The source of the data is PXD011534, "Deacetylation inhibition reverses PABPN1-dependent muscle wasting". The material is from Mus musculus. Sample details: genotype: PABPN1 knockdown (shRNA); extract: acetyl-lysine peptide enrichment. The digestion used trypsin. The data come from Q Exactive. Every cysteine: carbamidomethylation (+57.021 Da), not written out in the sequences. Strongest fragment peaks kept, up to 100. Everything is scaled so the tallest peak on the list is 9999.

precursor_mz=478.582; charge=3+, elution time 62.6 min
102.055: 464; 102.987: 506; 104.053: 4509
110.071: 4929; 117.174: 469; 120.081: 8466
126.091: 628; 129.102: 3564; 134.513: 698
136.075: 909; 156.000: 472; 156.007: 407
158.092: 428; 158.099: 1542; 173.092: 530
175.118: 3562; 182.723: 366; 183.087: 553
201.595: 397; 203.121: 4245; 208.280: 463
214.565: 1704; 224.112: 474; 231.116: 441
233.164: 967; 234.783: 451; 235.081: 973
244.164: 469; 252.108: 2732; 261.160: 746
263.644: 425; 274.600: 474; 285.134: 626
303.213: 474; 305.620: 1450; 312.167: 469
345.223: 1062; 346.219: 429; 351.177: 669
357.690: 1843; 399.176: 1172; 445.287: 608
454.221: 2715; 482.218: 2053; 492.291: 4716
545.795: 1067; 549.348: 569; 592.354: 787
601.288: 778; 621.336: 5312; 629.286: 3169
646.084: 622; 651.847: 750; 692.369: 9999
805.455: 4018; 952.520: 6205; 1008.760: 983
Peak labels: 175.118 is y(1) +R, 345.223 is y(2) +K(ac), 492.291 is y(3) +F, 621.336 is y(4) +E, 692.369 is y(5) +A, 805.455 is y(6) +I, 952.520 is y(7) +F, 651.847 is y(10)++ +VNH, 231.116 is b(2) +MV, 482.218 is b(4) +NH, 629.286 is b(5) +F, 158.092 is y(1)-NH3, 203.121 is a(2), 454.221 is a(4), 601.288 is a(5), 224.112 is internal NH-CO, 233.164 is internal FI-CO, 252.108 is internal NH, 261.160 is internal FI, 285.134 is internal HF, 351.177 is internal VNH, 399.176 is internal NHF, 102.055 is E immonium, 104.053 is M immonium, 110.071 is H immonium, 120.081 is F immonium, 126.091 is K(ac)-NH3 immonium
Interpretation: MVNHFIAEFK(ac)R, probability 99%
Formula: C66H100N18O16S
Explained intensity: 75%
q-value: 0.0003
Source protein: Heat shock cognate 71 kDa protein (Hspa8, P63017)
Precursor neutral mass: 1432.724 Da